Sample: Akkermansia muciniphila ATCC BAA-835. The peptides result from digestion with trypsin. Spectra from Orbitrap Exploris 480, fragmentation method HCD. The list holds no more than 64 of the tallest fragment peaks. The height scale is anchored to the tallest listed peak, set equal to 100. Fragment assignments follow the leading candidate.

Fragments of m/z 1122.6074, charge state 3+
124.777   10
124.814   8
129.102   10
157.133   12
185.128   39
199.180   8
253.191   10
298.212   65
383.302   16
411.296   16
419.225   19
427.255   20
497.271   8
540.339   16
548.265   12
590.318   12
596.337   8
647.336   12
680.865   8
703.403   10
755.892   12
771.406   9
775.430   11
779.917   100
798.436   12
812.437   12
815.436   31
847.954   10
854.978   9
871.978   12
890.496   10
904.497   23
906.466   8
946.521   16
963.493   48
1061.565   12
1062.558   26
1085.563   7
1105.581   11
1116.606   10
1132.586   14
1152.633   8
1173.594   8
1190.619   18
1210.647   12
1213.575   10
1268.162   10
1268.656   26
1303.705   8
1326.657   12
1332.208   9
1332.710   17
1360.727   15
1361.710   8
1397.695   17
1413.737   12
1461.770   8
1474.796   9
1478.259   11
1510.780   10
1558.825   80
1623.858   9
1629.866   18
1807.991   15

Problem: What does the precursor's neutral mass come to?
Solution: That works out to 3364.800 Da: (m/z − 1.00728) × 3.

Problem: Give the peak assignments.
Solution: y4 (419.225), y5 (548.265), y6 (647.336), y7 (775.430), y8 (906.466), y9 (963.493), y10 (1062.558), y11 (1190.619), y12 (1303.705), y13 (1360.727), y13^2+ (680.865), y14 (1461.770), y15 (1558.825), y15^2+ (779.917), y16 (1629.866), y16^2+ (815.436), y17^2+ (871.978), y23^2+ (1210.647), y24^2+ (1268.162), y25^2+ (1332.208), y26^2+ (1413.737), y27^2+ (1478.259), b2 (185.128), b3 (298.212), b4 (411.296), b5 (540.339), b6 (703.403), b8 (946.521), b10 (1132.586), b13 (1510.780), b13^2+ (755.892), b14 (1623.858), b14^2+ (812.437), b16 (1807.991), b16^2+ (904.497), b21^2+ (1152.633), y1-18 (129.102), y11-17 (1173.594), y15-17^2+ (771.406), a2 (157.133), a4 (383.302), parent-18^3+ (1116.606), internal ALIE (427.255), internal PTGLQ (497.271), internal PTGLQV (596.337), y24^2+ 13C (1268.656), y25^2+ 13C (1332.710)

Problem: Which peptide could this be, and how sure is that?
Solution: IALIEYKDGEKSYILAPTGLQVGMKVESGQK (very strong)

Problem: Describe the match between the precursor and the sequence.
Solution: +1.5 ppm, based on a calculated m/z of 1122.6057.

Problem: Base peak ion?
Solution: The peak at m/z 779.917 is y15^2+: the last 15 residues (PTGLQVGMKVESGQK), charge 2+.

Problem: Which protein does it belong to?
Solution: Large ribosomal subunit protein uL2 (rplB, B2UMT7), residues 91 to 121.